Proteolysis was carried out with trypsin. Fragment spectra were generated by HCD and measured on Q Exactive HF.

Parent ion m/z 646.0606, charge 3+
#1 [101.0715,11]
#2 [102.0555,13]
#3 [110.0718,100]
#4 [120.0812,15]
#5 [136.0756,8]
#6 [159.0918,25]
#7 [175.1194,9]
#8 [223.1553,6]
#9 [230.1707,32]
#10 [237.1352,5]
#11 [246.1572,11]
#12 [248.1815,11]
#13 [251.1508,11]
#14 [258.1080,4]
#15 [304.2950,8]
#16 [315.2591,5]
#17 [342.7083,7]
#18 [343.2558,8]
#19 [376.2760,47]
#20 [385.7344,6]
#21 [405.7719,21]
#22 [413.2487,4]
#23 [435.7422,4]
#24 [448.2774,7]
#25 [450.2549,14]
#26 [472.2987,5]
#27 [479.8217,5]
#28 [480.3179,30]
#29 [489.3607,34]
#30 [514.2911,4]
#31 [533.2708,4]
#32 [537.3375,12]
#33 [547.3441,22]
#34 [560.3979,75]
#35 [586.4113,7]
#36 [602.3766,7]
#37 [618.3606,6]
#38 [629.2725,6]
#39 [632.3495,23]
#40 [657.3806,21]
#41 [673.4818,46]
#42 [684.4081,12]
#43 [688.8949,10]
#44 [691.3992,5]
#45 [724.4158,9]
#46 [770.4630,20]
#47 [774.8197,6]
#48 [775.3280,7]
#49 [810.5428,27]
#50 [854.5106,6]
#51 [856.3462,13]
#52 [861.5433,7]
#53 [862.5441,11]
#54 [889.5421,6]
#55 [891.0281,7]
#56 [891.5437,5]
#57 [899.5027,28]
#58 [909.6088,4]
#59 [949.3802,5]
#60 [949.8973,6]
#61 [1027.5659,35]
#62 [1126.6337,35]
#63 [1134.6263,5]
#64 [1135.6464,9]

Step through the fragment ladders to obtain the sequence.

Since the precursor at m/z 646.0606 has charge 3+, its neutral mass is 1935.160 Da.

y ions, from the C-terminus, starting at water plus a proton (19.018):
y1 376.2760: +357.2582 = K(+229.16)
y2 489.3607: +113.0847 = L/I
y3 560.3979: +71.0372 = A
y4 673.4818: +113.0839 = L/I
y5 810.5428: +137.0610 = H
y6 909.6088: +99.0660 = V
Between the last y ion and the whole peptide (MH+): 1026.56 = a gap of unknown composition

b series (read from the N-terminus; start 1.007, a proton):
b1 343.2558: +342.2485 = L/I with the terminal +229.16
b2 472.2987: +129.0429 = E
b4 657.3806: +185.0819 = perhaps A + N, or G + Q (order unknown)
b5 770.4630: +113.0824 = L/I
b6 899.5027: +129.0397 = E
b7 1027.5659: +128.0632 = Q
b8 1126.6337: +99.0678 = V

That gives (+229.16)-LE<gap 185.0819>LEQVHLALK(+229.16); these steps do not settle the rest. L stands for leucine or isoleucine, which have the same mass.

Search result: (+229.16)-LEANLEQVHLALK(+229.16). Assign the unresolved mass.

- AN: calculated 185.080, observed 185.0819
The whole peptide comes to 1935.156 Da, against 1935.160 measured.

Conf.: confident
Fragment annotation: 376.2760 (y1+), 489.3607 (y2+), 560.3979 (y3+), 673.4818 (y4+), 810.5428 (y5+), 405.7719 (y5++), 909.6088 (y6+), 343.2558 (b1+), 472.2987 (b2+), 657.3806 (b4+), 770.4630 (b5+), 899.5027 (b6+), 1027.5659 (b7+), 1126.6337 (b8+), 632.3495 (b9++), 688.8949 (b10++), 724.4158 (b11++), 315.2591 (a1+), 223.1553 (internal HL-CO), 237.1352 (internal VH), 251.1508 (internal HL), 258.1080 (internal EQ), 101.0715 (immonium Q), 102.0555 (immonium E), 110.0718 (immonium H), 230.1707 (intact tag)